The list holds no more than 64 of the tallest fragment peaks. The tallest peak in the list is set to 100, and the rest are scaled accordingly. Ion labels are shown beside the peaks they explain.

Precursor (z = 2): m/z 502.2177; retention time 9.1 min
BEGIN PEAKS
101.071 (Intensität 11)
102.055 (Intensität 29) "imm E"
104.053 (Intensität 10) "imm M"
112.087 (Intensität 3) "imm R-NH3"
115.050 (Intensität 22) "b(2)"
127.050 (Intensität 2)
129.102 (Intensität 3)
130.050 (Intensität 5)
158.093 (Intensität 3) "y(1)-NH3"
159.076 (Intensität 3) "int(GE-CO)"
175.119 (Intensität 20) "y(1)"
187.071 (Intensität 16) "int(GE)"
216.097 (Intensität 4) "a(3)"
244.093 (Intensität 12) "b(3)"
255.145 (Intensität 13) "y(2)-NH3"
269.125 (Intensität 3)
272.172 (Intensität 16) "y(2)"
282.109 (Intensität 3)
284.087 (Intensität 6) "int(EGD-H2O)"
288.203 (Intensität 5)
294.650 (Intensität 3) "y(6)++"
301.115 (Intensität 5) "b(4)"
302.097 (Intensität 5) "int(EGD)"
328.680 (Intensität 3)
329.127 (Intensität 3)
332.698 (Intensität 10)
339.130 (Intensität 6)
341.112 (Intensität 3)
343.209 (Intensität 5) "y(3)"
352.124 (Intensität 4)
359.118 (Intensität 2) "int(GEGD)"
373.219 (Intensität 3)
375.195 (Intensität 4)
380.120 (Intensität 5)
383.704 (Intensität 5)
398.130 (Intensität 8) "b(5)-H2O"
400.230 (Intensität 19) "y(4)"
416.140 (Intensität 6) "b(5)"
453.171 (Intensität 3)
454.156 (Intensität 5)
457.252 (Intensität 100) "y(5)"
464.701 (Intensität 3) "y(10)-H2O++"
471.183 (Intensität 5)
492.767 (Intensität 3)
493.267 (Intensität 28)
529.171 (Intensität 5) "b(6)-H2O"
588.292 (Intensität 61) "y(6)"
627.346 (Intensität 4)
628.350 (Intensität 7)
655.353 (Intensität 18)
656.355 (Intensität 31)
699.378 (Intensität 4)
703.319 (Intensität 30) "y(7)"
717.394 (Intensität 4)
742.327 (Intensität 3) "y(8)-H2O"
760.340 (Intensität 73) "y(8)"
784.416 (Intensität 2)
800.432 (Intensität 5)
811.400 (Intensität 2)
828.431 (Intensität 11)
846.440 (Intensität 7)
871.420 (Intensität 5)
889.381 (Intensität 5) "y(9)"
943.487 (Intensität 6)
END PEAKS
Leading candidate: GGEGDMGGAPR
Confidence in the match: high
Next best: none found
Chemical formula: C38H62N14O16S
Calculated mass: 1002.4189 Da
Mass error: +1.9 ppm
Cleavages seen: 9 of 10
Protein: Single-stranded DNA-binding protein (Amuc_1863, B2UN66)
Taxon: Akkermansia muciniphila
Residues the ladder does not order: none

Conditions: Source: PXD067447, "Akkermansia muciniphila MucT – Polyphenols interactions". The sample was sourced from Akkermansia muciniphila ATCC BAA-835. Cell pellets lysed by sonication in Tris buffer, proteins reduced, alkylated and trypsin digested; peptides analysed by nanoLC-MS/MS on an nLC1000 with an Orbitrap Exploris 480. Sample details: strain: MucT (ATCC BAA-835); material: cells; medium: basal medium; treatment: vehicle control; time: 12 h. Protease used: trypsin. Measured on Orbitrap Exploris 480 (HCD).